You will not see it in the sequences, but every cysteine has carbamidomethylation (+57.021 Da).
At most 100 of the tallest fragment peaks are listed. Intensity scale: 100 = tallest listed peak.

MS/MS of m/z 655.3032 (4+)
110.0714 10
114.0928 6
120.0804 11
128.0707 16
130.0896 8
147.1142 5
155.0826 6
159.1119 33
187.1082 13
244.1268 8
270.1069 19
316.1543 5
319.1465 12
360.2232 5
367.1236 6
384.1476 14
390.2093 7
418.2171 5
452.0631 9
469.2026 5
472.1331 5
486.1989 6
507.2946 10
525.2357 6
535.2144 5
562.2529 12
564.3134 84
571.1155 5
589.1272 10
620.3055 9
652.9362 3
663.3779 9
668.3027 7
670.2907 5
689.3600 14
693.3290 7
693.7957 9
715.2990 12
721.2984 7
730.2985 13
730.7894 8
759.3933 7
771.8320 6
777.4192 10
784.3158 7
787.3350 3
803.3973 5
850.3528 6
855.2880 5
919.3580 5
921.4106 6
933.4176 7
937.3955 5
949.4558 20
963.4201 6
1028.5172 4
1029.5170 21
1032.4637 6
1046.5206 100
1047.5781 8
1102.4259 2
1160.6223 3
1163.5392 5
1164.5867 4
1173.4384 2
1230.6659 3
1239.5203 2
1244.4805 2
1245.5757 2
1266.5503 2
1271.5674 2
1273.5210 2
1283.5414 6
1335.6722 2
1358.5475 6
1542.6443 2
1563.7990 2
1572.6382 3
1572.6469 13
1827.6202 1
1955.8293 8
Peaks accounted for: y_1 (147.1142), y_3 (360.2232), y_4 (507.2946), y_5 (564.3134), y_6 (663.3779), y_7 (777.4192), y_9 (949.4558), y_10 (1046.5206), y_12 (1230.6659), b_2 (187.1082), b_3 (316.1543), b_12(2+) (730.2985), b_13 (1572.6469), b_16(2+) (921.4106), b_17 (1955.8293), y_10-H2O (1028.5172), y_10-NH3 (1029.5170), b_12-H2O(2+) (721.2984), a_2 (159.1119), internal PG (155.0826), internal PGD (270.1069), imm(H) (110.0714), imm(F) (120.0804)
First choice: SVEM(+15.99)HHES(+79.97)LLEALPGDNVGFNVK (secure)
PTMs: oxidation on M4 and phosphorylation on S8 | Molecular formula: C110H173N30O40PS | Calculated mass: 2617.1884 Da | Precursor error: -1.8 ppm | Intensity explained: 55% | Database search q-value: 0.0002 | Order not shown by the fragments: S1-V2, M4-E11, G15-D16, N21-V22

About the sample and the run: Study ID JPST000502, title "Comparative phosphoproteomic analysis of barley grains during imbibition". Embryos from imbibed half-grains were extracted in 8 M urea, digested with Lys-C and trypsin, and SDB-XC desalted. Phosphopeptides were enriched by HAMMOC titania tips and analysed by LC-MS/MS on a TripleTOF 5600. Experimental condition: organism: Hordeum vulgare; strain: Golden Promise; material: embryo; extract: phosphopeptide enrichment (HAMMOC, titania). The protein sample was treated with trypsin for digestion. MS instrument: TripleTOF 5600.